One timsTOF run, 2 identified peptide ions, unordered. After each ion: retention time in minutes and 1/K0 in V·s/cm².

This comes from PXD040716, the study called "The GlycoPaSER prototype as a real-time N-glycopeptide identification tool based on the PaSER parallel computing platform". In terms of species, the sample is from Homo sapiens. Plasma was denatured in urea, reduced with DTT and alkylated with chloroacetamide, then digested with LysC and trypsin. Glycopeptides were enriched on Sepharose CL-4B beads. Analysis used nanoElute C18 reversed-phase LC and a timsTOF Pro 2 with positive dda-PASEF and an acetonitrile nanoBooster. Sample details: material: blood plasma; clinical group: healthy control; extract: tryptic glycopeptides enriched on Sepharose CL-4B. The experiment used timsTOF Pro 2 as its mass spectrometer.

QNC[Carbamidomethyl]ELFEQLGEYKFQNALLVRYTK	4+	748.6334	19.4	1.012
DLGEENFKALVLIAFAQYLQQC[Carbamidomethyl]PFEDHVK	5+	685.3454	25.4	0.914